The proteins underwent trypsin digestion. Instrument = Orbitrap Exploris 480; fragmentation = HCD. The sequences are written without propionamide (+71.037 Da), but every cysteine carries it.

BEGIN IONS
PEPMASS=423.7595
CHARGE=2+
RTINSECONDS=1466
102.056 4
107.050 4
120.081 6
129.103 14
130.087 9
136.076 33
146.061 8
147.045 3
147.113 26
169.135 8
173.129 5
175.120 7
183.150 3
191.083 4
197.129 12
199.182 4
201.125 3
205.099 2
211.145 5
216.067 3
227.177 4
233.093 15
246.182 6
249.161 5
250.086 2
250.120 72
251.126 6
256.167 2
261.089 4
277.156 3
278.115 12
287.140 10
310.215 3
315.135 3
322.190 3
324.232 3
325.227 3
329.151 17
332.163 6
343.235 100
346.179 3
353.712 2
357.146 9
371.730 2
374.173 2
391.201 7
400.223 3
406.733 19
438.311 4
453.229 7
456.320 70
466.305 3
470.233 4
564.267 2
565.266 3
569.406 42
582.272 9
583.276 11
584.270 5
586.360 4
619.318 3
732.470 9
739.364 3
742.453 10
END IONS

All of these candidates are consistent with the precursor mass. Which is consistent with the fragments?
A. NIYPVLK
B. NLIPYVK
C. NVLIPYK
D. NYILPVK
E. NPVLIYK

D, namely NYILPVK. Looking at matched b and y ions, we get 4 for A, 3 for B, 2 for C, 8 for D and 2 for E.

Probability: 99%
Fragment matches: 129.103 y1-H2O, 130.087 y1-NH3, 136.076 immonium Y, 147.113 y1, 169.135 int(PV-CO), 183.150 int(LP-CO), 197.129 int(PV), 199.182 int(IL-CO), 211.145 int(LP), 227.177 int(IL), 246.182 y2, 249.161 int(YI-CO), 250.120 a2, 261.089 b2-NH3, 277.156 int(YI), 278.115 b2, 310.215 int(LPV), 324.232 int(ILP), 325.227 y3-H2O, 343.235 y3, 374.173 b3-NH3, 391.201 b3, 438.311 y4-H2O, 456.320 y4, 569.406 y5, 732.470 y6